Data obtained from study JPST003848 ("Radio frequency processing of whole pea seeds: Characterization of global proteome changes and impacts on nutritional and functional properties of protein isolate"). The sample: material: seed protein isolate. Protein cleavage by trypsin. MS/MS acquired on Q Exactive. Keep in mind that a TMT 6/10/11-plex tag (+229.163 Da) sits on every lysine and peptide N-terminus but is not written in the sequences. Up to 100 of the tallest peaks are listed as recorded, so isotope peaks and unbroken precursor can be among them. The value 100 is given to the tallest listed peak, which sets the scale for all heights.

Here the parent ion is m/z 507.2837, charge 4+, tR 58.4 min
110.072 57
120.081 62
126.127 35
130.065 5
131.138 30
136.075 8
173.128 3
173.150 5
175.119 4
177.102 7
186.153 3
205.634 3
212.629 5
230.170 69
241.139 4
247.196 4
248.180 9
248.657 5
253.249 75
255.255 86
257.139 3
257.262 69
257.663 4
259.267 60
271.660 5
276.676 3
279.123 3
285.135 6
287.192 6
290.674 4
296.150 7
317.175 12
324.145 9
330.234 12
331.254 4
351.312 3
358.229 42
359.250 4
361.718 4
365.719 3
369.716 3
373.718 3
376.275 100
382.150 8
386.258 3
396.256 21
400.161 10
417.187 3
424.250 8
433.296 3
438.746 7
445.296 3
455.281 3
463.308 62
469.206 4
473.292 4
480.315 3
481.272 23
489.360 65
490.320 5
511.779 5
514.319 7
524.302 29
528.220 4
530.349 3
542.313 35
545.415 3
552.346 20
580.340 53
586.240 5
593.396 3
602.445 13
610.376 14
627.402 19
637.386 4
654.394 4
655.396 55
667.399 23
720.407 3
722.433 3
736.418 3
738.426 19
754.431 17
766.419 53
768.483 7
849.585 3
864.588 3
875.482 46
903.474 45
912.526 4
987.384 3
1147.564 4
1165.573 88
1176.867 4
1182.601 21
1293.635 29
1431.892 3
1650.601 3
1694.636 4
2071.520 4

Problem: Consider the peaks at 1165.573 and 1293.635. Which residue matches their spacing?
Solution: The spacing comes out at 128.062. That corresponds to glutamine (Q), residue mass 128.059.

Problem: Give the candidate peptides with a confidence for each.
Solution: GHGVWHFDQMLLK - 99%

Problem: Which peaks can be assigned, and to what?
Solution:
376.275 y(1)
489.360 y(2)
602.445 y(3)
287.192 b(1)
424.250 b(2)
212.629 b(2)(2+)
481.272 b(3)
241.139 b(3)(2+)
580.340 b(4)
290.674 b(4)(2+)
766.419 b(5)
903.474 b(6)
1165.573 b(8)
1293.635 b(9)
359.250 y(1)-NH3
1147.564 b(8)-H2O
396.256 a(2)
552.346 a(4)
738.426 a(5)
875.482 a(6)
400.161 int. HFD
528.220 int. HFDQ
586.240 int. WHFD
110.072 imm. H
120.081 imm. F
230.170 tag ion
126.127 tag reporter
131.138 tag reporter

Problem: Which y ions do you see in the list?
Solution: y1, y2 and y3.